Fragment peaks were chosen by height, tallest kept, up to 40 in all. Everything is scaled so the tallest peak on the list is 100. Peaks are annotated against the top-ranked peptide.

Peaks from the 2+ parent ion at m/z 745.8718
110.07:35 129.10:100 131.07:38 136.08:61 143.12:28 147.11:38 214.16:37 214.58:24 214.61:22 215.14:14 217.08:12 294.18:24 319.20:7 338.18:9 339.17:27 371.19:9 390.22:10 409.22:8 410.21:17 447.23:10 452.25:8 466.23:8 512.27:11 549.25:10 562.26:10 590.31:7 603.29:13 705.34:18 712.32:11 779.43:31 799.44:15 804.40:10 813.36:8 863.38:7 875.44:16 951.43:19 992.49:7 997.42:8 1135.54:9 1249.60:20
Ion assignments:
- y1 +K, 147.11
- y2 +F, 294.18
- y3 +D, 409.22
- y4 +G, 466.23
- y5 +H, 603.29
- y8 +SNF, 951.43
- y10 +AL, 1135.54
- y11 +N, 1249.60
- y1-H2O, 129.10
- b3-H2O, 338.18
- b3-NH3, 339.17
- b4-NH3, 410.21
- a2, 214.16
- immonium H, 110.07
Sequence: QINALSNFHGDFK [99%]
Modifications: none
Share of listed intensity explained: 47%
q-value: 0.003
Source protein: glutamate--tRNA ligase (PF3D7_1349200, Q8IDK7)
Measured neutral mass: 1489.729 Da

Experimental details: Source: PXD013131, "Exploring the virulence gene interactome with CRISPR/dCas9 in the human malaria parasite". Sample: Plasmodium falciparum 3D7. The peptides come from proteins digested with trypsin. Fragment spectra were generated by HCD and measured on Q Exactive HF-X.